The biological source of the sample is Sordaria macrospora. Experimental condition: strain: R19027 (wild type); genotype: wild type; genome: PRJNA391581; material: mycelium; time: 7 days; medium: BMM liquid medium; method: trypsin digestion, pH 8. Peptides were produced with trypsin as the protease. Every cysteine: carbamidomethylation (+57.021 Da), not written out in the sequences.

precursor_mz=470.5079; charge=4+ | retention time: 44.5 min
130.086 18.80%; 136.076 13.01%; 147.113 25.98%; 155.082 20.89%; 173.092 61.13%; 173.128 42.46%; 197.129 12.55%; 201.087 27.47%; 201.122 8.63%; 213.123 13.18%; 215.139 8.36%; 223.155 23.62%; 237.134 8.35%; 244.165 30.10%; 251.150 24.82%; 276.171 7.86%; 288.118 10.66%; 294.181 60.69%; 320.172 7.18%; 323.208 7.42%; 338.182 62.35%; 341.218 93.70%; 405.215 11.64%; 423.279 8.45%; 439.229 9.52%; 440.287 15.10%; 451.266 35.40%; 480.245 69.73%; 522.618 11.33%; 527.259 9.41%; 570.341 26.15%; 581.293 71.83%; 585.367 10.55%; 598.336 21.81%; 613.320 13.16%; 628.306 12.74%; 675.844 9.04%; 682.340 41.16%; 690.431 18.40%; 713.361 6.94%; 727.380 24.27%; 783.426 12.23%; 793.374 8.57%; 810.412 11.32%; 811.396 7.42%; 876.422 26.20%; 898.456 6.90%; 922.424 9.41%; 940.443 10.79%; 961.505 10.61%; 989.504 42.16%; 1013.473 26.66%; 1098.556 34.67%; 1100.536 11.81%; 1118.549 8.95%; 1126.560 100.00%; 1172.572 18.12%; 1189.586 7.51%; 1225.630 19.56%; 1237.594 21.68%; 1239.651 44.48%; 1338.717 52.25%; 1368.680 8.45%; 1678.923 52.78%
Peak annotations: y1-NH3 = 130.086; immonium Y = 136.076; y1 = 147.113; a2 = 173.092; b2 = 201.087; y2 = 244.165; int(VPP) = 294.181; y3-H2O = 323.208; y3 = 341.218; y4 = 440.287; y13+++ = 522.618; y6 = 690.431; y13++ = 783.426; b10 = 1189.586; y14 = 1678.923
Possible sequences:
#1 AEIDNDRVYLHIVPPK	90%
Modified residues: none
Molecular formula: C85H135N23O25
Error: +1.4 ppm
Matched intensity: 29%
Neutral mass: 1878.002 Da
Stretches of unproven order: A1-E2, D4-L10, H11-I12